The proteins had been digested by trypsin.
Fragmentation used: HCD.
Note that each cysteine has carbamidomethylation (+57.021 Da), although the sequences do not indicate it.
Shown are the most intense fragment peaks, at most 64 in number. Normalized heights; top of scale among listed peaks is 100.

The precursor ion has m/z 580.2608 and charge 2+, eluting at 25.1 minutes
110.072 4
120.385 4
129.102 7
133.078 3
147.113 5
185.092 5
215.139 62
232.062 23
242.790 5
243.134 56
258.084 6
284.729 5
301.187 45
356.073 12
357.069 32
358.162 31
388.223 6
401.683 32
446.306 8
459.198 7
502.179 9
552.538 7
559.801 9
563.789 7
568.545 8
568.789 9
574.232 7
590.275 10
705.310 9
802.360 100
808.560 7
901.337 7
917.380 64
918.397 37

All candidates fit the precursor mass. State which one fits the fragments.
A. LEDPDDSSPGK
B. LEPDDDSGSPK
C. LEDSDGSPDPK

A (LEDPDDSSPGK).

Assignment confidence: firm
Explained peaks: y1-H2O at 129.102, y1 at 147.113, int. SP at 185.092, a2 at 215.139, b2 at 243.134, y3 at 301.187, b3 at 358.162, y4 at 388.223, y8++ at 401.683, y9++ at 459.198, int. PDDSS at 502.179, y6 at 590.275, y7 at 705.310, y8 at 802.360, y9 at 917.380